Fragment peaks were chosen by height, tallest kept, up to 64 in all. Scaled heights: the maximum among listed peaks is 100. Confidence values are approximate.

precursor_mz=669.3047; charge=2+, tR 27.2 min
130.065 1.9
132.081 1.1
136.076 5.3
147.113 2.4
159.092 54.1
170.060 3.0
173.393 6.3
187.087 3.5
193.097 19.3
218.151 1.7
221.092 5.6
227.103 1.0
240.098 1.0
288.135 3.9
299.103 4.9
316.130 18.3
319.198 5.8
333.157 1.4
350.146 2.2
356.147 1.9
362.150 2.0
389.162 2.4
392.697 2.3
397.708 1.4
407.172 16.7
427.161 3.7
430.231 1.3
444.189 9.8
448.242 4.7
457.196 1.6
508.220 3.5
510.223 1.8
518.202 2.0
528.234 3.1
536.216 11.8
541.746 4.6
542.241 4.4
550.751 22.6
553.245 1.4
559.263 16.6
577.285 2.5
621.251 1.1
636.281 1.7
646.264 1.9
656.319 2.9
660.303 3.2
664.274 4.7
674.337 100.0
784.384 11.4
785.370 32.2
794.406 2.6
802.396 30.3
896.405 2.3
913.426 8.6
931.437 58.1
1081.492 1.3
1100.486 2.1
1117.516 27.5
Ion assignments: 147.113 is y(1); 218.151 is y(2); 319.198 is y(3); 448.242 is y(4); 577.285 is y(5); 674.337 is y(6); 802.396 is y(7); 931.437 is y(8); 1117.516 is y(9); 559.263 is y(9)(2+); 221.092 is b(2); 407.172 is b(3); 536.216 is b(4); 664.274 is b(5); 430.231 is y(4)-H2O; 784.384 is y(7)-H2O; 785.370 is y(7)-NH3; 392.697 is y(7)-H2O(2+); 913.426 is y(8)-H2O; 1100.486 is y(9)-NH3; 550.751 is y(9)-NH3(2+); 389.162 is b(3)-H2O; 518.202 is b(4)-H2O; 646.264 is b(5)-H2O; 193.097 is a(2); 508.220 is a(4); 636.281 is a(5); 660.303 is parent-H2O(2+); 227.103 is int. PE; 288.135 is int. WE-CO; 316.130 is int. WE; 356.147 is int. PEE; 444.189 is int. WEQ; 457.196 is int. PEET; 528.234 is int. PEETA; 136.076 is imm(Y); 159.092 is imm(W)
Matches:
#1 GYWEQPEETAK 99%
PTMs: none | Share of listed intensity explained: 90% | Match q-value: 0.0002 | Order not fixed by the main ion series: G1-Y2

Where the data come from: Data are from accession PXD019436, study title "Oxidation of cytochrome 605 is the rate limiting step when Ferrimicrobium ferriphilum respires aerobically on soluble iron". The sample originates from Ferrimicrobium acidiphilum DSM 19497. The study asks which respiratory proteins let the acidophilic actinobacterium Ferrimicrobium acidiphilum oxidise extracellular ferrous iron, combining in situ absorbance kinetics on intact cells with genomic and proteomic analysis. For the proteome, a single cell pellet was digested and fractionated offline into 12 fractions, each analysed by LC-MS/MS. Conditions of this sample: run type: fraction series; strain: DSM 19497; material: cells; fraction: basic reverse phase fraction 03. The digest was prepared with trypsin. Acquisition details: instrument Orbitrap Fusion, fragmentation HCD.